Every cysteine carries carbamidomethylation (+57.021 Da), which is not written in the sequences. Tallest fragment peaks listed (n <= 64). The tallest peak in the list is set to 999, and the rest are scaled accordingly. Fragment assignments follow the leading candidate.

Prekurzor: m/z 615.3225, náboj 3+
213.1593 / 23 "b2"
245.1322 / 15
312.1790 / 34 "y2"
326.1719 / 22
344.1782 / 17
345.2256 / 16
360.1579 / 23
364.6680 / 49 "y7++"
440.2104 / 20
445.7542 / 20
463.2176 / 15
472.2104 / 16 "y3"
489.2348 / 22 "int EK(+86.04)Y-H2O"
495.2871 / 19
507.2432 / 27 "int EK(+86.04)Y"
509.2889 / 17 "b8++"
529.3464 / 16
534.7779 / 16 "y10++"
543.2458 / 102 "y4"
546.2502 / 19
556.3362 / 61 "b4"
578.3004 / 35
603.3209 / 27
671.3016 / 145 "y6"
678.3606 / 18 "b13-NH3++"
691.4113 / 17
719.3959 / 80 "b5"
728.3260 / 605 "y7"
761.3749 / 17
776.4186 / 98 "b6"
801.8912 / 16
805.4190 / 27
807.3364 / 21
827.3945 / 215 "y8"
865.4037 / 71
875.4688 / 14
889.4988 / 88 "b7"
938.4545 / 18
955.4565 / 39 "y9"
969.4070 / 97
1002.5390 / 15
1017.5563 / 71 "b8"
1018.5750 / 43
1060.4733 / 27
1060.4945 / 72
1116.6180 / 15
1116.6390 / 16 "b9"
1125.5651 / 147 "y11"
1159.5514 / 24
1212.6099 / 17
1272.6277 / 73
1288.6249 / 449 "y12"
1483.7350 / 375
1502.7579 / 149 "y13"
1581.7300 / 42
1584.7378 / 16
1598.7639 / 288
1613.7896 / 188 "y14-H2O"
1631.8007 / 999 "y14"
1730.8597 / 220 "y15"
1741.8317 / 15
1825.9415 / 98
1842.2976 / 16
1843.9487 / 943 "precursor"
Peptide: LVEK(+86.04)YGLQVGGAACHR
Match confidence: 80%

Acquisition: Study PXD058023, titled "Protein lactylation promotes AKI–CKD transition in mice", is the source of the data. Species: Mus musculus. Sample details: material: kidney. Proteolysis was carried out with trypsin. Spectrometer: timsTOF Pro. Fragments with a clear isotope pattern were recalculated as singly charged ions.